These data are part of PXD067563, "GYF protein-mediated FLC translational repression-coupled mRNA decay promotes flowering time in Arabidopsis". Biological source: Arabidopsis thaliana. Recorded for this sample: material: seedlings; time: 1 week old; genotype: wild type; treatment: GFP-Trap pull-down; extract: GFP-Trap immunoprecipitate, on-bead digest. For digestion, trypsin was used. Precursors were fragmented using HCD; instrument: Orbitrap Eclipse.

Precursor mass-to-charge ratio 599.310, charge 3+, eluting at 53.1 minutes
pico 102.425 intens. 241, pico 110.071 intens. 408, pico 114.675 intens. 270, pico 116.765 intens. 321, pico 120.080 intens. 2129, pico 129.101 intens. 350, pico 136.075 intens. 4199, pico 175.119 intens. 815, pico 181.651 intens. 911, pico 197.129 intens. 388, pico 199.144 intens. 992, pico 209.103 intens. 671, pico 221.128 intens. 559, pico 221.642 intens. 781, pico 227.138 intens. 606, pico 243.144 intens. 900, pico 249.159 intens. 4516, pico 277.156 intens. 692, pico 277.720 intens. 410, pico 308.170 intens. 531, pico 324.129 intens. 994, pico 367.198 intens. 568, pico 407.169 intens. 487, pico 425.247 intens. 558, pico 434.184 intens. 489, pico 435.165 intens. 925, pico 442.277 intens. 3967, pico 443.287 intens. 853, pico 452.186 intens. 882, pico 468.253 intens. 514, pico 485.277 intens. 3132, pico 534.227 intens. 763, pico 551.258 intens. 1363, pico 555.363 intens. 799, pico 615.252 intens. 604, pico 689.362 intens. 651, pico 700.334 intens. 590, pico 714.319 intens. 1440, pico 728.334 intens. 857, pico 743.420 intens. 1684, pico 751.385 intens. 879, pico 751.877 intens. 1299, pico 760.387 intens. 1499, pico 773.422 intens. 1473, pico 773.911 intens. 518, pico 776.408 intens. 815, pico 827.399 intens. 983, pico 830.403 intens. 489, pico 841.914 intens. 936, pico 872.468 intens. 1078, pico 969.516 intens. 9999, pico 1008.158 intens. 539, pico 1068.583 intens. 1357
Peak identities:
y1 +R: 175.119
y4 +PGI: 442.277
y4^2: 221.642
y5 +L: 555.363
y7 +GM: 743.420
y8 +E: 872.468
y9 +P: 969.516
y10 +V: 1068.583
y14^2: 760.387
y15^2 +Y: 841.914
b2 +LY: 277.156
b6: 728.334
b7 +V: 827.399
y4-17: 425.247
y14-18^2: 751.385
y14-17^2: 751.877
a2: 249.159
VP internal: 197.129
AH internal: 209.103
AHV internal: 308.170
DAH internal: 324.129
QDAH internal: 452.186
imm(H): 110.071
imm(Y): 136.075
Candidate: LYQDAHVPEGMLPGIR (secure, 99%)
Elemental formula: C80H126N22O23S; Calculated monoisotopic mass: 1794.9087 Da; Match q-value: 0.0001